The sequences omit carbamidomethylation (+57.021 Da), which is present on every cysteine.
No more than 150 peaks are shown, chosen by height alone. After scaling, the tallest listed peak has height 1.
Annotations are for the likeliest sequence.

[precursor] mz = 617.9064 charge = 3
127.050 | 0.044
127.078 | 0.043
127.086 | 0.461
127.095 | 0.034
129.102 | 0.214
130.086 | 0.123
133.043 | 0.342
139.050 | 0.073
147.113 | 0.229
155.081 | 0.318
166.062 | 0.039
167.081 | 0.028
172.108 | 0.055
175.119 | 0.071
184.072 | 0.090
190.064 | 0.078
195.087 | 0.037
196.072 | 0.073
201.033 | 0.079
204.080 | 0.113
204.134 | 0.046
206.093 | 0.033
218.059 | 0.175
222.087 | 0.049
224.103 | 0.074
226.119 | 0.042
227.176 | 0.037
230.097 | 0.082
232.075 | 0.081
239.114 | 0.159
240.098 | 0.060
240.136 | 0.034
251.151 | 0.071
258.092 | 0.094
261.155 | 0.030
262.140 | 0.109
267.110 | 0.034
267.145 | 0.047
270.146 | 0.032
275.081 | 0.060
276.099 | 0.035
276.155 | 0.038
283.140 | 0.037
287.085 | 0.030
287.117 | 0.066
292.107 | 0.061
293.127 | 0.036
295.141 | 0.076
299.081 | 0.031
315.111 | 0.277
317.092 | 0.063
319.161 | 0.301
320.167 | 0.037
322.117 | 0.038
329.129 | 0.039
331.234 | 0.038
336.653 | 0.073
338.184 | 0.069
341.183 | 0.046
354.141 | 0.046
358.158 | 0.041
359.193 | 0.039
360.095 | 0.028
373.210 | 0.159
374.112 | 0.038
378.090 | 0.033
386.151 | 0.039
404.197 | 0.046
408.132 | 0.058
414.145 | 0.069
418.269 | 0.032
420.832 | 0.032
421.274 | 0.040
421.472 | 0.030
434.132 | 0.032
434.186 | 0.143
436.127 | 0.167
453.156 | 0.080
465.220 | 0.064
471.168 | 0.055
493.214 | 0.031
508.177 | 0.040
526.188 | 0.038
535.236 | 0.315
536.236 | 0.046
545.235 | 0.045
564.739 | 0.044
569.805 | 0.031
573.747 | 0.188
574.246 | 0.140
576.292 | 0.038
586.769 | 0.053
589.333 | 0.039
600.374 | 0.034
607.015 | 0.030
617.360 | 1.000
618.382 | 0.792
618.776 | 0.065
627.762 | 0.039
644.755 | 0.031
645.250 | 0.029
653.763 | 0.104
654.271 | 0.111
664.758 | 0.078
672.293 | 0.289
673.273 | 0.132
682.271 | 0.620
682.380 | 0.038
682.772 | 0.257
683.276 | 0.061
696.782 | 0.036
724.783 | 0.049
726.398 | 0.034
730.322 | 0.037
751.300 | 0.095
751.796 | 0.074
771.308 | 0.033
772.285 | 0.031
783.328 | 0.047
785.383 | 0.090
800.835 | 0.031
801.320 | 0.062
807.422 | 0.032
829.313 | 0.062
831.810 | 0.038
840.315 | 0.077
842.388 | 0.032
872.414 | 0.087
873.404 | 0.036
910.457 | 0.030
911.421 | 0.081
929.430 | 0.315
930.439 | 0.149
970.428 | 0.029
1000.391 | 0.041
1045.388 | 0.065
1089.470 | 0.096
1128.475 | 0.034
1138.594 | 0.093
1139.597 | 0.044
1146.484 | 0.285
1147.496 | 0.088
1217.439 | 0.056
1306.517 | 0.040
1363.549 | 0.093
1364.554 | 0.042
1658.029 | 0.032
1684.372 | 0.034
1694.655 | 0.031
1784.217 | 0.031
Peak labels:
129.102  y1-H2O
130.086  y1-NH3
133.043  imm. C(cam)
147.113  y1
190.064  internal CG-CO
204.080  internal CA-CO
218.059  internal CG
230.097  a2
232.075  internal CA
239.114  internal HT
251.151  internal LH
258.092  b2
262.140  y2
275.081  internal GCG
319.161  y3
320.167  y3 isotope
329.129  b3
336.653  y6^2
338.184  internal SLH
354.141  internal HTD
378.090  internal CGC
434.186  y4
465.220  y9^2
535.236  y5
536.236  y5 isotope
545.235  y10^2
564.739  y11-H2O^2
573.747  y11^2
574.246  y11^2 isotope
644.755  y12-H2O^2
653.763  y12^2
672.293  y6
673.273  y13-H2O^2
682.271  y13^2
682.772  y13^2 isotope
683.276  y13^2 2nd isotope
785.383  y7
872.414  y8
911.421  y9-H2O
929.430  y9
930.439  y9 isotope
1089.470  y10
1128.475  y11-H2O
1146.484  y11
1147.496  y11 isotope
1306.517  y12
1363.549  y13
1364.554  y13 isotope
Peptide candidates:
#1 PCACGCGCGSLHTDGDK (90%)
Cleavages seen: 15 of 16
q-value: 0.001
Protein: Complement component 1 Q subcomponent-binding protein, mitochondrial (C1QBP, Q07021)
Position in protein: 64-80
Precursor neutral mass: 1850.697 Da

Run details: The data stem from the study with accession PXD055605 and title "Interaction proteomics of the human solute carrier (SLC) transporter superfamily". Organism(s): Homo sapiens. Conditions of this sample: strain: HEK 293 Jump In T-REx; material: cells; genotype: overexpression of strep-HA-tagged SLC15A3; treatment: doxycycline induction; dose: 1 µg/mL doxycycline; time: 24 h induction; medium: high-glucose DMEM with 10% FBS; extract: StrepTactin affinity purification. The peptides come from proteins digested with trypsin. For these measurements the instrument was Q Exactive and fragmentation was done by HCD.